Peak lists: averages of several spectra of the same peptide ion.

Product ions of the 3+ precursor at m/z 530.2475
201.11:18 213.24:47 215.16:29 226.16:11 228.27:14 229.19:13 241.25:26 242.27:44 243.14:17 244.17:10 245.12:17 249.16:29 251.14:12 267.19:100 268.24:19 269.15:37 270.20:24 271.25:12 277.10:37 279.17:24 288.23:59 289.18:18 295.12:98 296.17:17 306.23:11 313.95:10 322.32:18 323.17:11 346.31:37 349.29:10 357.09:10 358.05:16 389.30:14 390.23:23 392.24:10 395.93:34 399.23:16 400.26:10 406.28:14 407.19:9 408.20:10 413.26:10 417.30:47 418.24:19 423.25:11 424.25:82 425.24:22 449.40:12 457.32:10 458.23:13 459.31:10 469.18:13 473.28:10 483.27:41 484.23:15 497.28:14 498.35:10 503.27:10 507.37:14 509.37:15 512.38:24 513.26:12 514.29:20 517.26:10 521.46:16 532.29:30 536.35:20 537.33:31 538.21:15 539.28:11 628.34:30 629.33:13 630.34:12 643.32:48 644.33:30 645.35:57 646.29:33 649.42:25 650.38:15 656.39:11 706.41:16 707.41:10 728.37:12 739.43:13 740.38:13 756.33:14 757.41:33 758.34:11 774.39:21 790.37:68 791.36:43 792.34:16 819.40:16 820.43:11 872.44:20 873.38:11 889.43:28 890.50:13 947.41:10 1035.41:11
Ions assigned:
267.19  a(2)
288.23  y(2)
295.12  b(2)
399.23  y(3)-H2O or b(6)-H2O++
408.20  b(6)++
417.30  y(3)
424.25  b(3)
425.24  b(3) iso1
514.29  y(4)-NH3
537.33  b(4)
538.21  b(4) iso1
628.34  y(5)-NH3
629.33  y(5)-NH3 iso1
645.35  y(5)
774.39  y(6)
889.43  y(7)
890.50  y(7) iso1
Proposed sequence: FFELYDENNELR [99%]
Modifications: none | Molecular formula: C72H101N17O24 | Theoretical neutral mass: 1587.7205 Da | Matched intensity: 30% | Bonds covered: 8 of 11 | Protein: Oligopeptidase A (prlC, P27298) | Protein positions: 393-404 | Protein's organism: Escherichia coli | Residues the ladder does not order: L11-R12

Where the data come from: Sample origin: Escherichia coli. Which fragmentation method? HCD. Low-resolution MS/MS; allow 0.5 m/z on fragment masses.